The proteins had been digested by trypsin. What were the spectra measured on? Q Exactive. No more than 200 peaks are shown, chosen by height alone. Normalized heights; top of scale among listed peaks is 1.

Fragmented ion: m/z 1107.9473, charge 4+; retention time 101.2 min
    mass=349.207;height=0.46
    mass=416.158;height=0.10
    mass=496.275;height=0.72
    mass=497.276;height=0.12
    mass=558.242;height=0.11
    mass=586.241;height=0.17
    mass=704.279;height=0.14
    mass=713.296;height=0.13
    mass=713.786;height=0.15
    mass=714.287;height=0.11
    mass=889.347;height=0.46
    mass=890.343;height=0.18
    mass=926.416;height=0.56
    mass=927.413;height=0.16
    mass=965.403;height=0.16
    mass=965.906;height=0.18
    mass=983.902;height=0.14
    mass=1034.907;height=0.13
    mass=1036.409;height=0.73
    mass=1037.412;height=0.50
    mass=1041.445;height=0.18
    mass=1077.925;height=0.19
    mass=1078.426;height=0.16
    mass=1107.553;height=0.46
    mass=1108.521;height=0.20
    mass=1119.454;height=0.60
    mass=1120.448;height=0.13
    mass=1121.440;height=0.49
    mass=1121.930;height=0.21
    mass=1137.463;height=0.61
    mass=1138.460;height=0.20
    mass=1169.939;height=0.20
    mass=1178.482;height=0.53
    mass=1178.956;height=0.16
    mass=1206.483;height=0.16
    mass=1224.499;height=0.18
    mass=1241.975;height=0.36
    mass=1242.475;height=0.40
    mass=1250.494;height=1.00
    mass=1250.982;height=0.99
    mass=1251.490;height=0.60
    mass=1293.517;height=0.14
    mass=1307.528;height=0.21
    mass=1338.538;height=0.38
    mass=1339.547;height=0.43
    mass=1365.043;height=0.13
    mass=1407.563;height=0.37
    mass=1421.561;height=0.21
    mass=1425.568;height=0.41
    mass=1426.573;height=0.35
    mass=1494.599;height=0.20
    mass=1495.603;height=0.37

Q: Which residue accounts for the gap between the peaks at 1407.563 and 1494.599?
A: Subtraction gives 87.036, which matches the residue mass of serine (S) (87.032).

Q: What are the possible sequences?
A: FWDHSTDFTSNSYNNLGSNSSTNENDSNDHDSNNDFTTK, 99%

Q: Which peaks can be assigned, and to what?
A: {"349.207": "y3", "496.275": "y4", "497.276": "y4 13C", "558.242": "a4", "586.241": "b4", "704.279": "y12++", "713.296": "b12++", "889.347": "b7", "890.343": "b7 13C", "926.416": "y8", "927.413": "y8 13C", "965.403": "b16++", "965.906": "b16++ 13C", "983.902": "y17++", "1036.409": "b8", "1037.412": "b8 13C", "1041.445": "y9", "1077.925": "y19++", "1078.426": "y19++ 13C", "1119.454": "b9-H2O", "1120.448": "b9-H2O 13C", "1121.440": "y20++", "1137.463": "b9", "1138.460": "b9 13C", "1169.939": "y21-NH3++", "1178.482": "y21++", "1206.483": "b10-H2O", "1224.499": "b10", "1241.975": "y23-NH3++", "1242.475": "y23-NH3++ 13C", "1250.494": "y23++", "1293.517": "y11", "1338.538": "b11", "1339.547": "b11 13C", "1407.563": "y12", "1425.568": "b12", "1426.573": "b12 13C", "1494.599": "y13"}

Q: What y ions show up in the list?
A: y3, y4, y8, y9, y11, y12, y13, y17, y19, y20, y21 and y23.

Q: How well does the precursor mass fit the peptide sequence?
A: We calculate m/z 1107.9478, so the error is -0.4 ppm.